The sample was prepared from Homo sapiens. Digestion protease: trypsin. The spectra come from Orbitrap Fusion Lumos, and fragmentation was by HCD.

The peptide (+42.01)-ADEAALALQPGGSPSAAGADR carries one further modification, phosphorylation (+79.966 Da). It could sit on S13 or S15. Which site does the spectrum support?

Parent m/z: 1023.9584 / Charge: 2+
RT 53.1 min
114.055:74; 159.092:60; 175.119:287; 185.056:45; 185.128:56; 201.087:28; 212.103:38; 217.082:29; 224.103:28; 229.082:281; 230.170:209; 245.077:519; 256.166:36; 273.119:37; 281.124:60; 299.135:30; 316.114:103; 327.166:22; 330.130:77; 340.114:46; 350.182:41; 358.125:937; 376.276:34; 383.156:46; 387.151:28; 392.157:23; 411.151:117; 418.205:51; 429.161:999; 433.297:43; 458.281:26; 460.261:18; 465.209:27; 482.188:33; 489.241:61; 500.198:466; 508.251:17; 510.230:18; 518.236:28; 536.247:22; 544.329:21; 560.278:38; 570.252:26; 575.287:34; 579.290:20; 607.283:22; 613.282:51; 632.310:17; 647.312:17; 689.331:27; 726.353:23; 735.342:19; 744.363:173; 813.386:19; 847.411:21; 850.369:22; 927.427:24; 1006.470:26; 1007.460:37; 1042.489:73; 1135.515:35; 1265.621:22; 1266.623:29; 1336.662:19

y7 at 647.312 and y8 at 744.363 can be explained by S13 but not by S15. The position is S13, as in (+42.01)-ADEAALALQPGGS(+79.97)PSAAGADR.

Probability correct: 0.99
Interpreted peaks: b1 = 114.055, y1 = 175.119, internal AL = 185.128, a2 = 201.087, internal PGG = 212.103, internal DE-CO = 217.082, b2 = 229.082, internal DE = 245.077, internal AAL = 256.166, y2-NH3 = 273.119, internal DEA = 316.114, internal PSAA = 327.166, a3 = 330.130, b3-H2O = 340.114, b3 = 358.125, internal DEAA = 387.151, b4-H2O = 411.151, y4 = 418.205, b4 = 429.161, b5-H2O = 482.188, y5 = 489.241, b5 = 500.198, y6 = 560.278, b6 = 613.282, y7 = 647.312, y8-H2O = 726.353, y8 = 744.363, y9-H3PO4 = 813.386, y11-H3PO4 = 927.427, y14-H3PO4 = 1265.621, y14-H3PO4 13C = 1266.623, y15-H3PO4 = 1336.662